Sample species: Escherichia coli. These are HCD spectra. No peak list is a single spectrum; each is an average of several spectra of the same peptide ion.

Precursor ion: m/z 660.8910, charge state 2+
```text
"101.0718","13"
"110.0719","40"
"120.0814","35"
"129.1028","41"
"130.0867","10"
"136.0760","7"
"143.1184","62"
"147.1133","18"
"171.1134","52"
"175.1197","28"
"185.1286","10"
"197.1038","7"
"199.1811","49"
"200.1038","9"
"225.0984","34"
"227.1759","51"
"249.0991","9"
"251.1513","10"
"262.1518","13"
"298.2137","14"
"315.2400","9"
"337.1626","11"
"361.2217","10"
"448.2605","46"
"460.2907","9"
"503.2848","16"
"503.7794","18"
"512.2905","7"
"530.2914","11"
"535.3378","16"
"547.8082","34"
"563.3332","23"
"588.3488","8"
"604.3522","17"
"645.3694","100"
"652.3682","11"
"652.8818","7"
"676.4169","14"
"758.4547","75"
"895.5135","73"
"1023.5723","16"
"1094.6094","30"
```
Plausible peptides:
1) LLAQHLGQVVSR, probability 99%
Modifications: none | Formula: C58H101N19O16 | Intensity explained: 82% | Bond coverage: 11 of 11 | Source protein: Transcriptional regulatory protein CpxR (cpxR, P0AE88) | Organism: Escherichia coli
Fragment ions:
```text
"101.0718","13" = immonium Q
"110.0719","40" = immonium H
"120.0814","35" = none
"129.1028","41" = none
"130.0867","10" = none
"136.0760","7" = none
"143.1184","62" = internal LG-CO
"147.1133","18" = none
"171.1134","52" = internal LG
"175.1197","28" = y1
"185.1286","10" = internal LA
"197.1038","7" = none
"199.1811","49" = a2
"200.1038","9" = internal AQ
"225.0984","34" = none
"227.1759","51" = b2
"249.0991","9" = none
"251.1513","10" = internal HL
"262.1518","13" = y2
"298.2137","14" = b3
"315.2400","9" = none
"337.1626","11" = internal AQH
"361.2217","10" = y3
"448.2605","46" = y8(2+)
"460.2907","9" = y4
"503.2848","16" = y9-H2O(2+)
"503.7794","18" = y9-NH3(2+)
"512.2905","7" = y9(2+)
"530.2914","11" = none
"535.3378","16" = a5
"547.8082","34" = y10(2+)
"563.3332","23" = b5
"588.3488","8" = y5
"604.3522","17" = y11(2+)
"645.3694","100" = y6
"652.3682","11" = none
"652.8818","7" = none
"676.4169","14" = b6
"758.4547","75" = y7
"895.5135","73" = y8
"1023.5723","16" = y9
"1094.6094","30" = y10
```